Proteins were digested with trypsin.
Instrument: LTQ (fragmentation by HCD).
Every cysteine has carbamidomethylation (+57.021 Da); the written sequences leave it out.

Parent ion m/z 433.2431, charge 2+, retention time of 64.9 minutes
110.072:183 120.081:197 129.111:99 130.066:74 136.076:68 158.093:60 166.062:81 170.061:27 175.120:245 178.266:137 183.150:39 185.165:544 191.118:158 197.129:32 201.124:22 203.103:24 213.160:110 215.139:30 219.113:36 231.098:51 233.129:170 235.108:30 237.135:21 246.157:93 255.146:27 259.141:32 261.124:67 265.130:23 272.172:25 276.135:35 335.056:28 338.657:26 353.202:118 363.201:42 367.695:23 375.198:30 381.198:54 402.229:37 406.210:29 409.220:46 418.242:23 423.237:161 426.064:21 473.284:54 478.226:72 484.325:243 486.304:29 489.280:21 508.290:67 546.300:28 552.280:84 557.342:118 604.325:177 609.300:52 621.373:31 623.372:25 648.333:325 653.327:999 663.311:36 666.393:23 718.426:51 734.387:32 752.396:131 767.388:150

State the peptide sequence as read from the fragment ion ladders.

Precursor m/z 433.2431 at 2+ works out to 864.472 Da neutral mass.

y series | from C-terminus | start H2O + H+ (19.018):
y1 175.120: +156.102 = R
y3 423.237: +248.117 = perhaps F + T (order unknown)
y4 552.280: +129.043 = E
y5 653.327: +101.047 = T
y6 752.396: +99.069 = V
Gap between the last y ion and the whole peptide (MH+): 113.08 = L/I

Putting the steps together: LVTE[248.117 Da]R. This is not a full sequence. Any L could be I.

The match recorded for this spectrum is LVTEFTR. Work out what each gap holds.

The gap of 248.117 is FT, calculated 248.116.
Total: 864.471 Da calculated, 864.472 Da from the precursor.

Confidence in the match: high
Peak identities:
120.081	imm. F
158.093	y1-NH3
175.120	y1
185.165	a2
201.124	int VT
203.103	int TE-CO
213.160	b2
231.098	int TE
259.141	y2-NH3
367.695	y6-H2O²⁺
406.210	y3-NH3
423.237	y3
552.280	y4
653.327	y5
734.387	y6-H2O
752.396	y6